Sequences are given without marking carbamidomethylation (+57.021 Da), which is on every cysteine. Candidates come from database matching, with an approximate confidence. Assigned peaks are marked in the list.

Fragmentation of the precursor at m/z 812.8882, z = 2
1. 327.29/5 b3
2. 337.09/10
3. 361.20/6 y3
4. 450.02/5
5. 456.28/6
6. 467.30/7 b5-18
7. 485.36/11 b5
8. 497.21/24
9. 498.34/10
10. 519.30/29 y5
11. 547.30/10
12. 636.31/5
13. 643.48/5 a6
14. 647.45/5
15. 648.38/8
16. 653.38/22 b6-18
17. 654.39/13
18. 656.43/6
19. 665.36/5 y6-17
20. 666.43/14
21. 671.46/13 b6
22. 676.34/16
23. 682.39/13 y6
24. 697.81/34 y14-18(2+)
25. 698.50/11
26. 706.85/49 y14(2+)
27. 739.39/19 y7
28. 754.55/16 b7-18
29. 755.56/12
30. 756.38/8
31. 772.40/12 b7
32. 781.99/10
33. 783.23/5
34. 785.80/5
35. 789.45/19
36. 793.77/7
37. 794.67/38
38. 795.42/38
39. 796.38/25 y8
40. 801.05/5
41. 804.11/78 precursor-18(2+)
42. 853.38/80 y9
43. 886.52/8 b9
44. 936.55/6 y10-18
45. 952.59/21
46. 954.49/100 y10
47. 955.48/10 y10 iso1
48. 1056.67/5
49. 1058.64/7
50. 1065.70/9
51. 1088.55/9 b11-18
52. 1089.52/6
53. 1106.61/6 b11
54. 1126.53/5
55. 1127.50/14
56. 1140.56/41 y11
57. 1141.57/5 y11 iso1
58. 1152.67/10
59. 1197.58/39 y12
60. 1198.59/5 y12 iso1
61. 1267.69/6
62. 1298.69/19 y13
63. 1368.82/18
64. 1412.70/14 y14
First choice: LVNTGWTGGGYGTGER
Est. probability: 99%
PTMs: none
Chemical formula: C70H105N21O24
Theoretical neutral mass: 1623.7641 Da
Precursor mass error: -1.4 ppm
Intensity explained: 64%
Species: Bacillus subtilis
Precursor neutral mass: 1623.762 Da
Termini: one end was not made by the enzyme
Stretches of unproven order: L1-V2, G12-T13, G14-R16

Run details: Sample: Bacillus subtilis subsp. subtilis str. 168. The sample: strain: 168 trp+; material: cells; extract: trypsin digest; method: LTQ Orbitrap Elite, CID. Protease: trypsin. The fragmentation method was CID. The fragment scans are low resolution (about ±0.5 m/z).